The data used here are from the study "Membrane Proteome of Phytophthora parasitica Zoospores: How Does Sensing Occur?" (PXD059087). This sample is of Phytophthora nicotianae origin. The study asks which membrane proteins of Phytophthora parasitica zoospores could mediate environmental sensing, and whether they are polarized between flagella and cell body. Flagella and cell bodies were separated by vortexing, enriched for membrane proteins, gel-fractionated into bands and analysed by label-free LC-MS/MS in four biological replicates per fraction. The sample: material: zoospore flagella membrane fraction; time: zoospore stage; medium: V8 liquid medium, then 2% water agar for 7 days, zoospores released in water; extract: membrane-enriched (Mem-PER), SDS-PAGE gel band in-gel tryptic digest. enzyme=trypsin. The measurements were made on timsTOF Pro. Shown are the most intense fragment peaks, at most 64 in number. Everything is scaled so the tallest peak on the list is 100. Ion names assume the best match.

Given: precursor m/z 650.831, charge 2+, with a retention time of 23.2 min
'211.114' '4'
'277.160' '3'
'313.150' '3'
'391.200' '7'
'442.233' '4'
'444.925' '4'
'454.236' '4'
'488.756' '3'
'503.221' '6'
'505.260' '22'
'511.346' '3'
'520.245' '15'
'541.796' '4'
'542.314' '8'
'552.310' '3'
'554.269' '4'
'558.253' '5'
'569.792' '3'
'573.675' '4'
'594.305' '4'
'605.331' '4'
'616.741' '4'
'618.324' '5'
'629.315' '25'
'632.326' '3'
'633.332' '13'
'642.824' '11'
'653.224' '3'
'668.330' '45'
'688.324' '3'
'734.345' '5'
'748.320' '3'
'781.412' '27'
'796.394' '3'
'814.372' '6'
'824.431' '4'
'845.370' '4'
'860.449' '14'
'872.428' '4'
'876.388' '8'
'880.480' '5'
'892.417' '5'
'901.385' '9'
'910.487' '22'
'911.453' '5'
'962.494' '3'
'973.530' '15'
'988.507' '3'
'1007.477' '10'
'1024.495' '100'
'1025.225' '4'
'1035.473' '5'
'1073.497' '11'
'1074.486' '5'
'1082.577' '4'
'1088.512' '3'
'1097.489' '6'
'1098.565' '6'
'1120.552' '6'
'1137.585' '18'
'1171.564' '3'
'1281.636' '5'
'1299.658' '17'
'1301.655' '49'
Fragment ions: y5 505.26; y6 668.33; y7 781.41; y9 1024.50; y10 1137.59; b2 277.16; b3 391.20; b4 520.25; b5 633.33; b6 796.39; y9-NH3 1007.48; y10-NH3 1120.55; b4-NH3 503.22; a5 605.33
Best match: YLNELYGDSVK - 0.99
Modifications: none
Molecular formula: C59H89N13O20
Calculated mass: 1299.6347 Da
Order not shown by the fragments: G7-K11